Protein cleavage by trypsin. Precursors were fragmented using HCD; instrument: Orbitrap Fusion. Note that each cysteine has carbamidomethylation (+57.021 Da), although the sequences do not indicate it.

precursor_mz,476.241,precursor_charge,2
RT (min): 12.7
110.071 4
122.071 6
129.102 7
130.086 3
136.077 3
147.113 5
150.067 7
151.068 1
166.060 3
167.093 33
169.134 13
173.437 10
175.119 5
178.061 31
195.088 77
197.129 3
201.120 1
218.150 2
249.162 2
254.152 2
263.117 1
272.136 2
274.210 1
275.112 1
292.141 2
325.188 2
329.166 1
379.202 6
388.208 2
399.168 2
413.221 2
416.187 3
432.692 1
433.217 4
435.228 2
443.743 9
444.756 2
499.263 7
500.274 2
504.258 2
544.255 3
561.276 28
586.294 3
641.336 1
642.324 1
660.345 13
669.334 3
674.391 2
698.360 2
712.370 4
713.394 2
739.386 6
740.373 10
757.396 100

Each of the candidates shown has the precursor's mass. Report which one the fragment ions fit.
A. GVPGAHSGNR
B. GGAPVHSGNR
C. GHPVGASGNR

GHPVGASGNR, labeled C. How many b and y ions does each candidate match? 3 for A, 3 for B and 9 for C.

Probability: 99%
Annotation: 175.119 y(1); 433.217 y(4); 504.258 y(5); 561.276 y(6); 660.345 y(7); 757.396 y(8); 379.202 y(8) 2+; 195.088 b(2); 292.141 b(3); 272.136 y(2)-NH3; 416.187 y(4)-NH3; 544.255 y(6)-NH3; 739.386 y(8)-H2O; 740.373 y(8)-NH3; 167.093 a(2); 169.134 PV-CO internal; 197.129 PV internal; 254.152 PVG internal; 325.188 PVGA internal; 110.071 imm H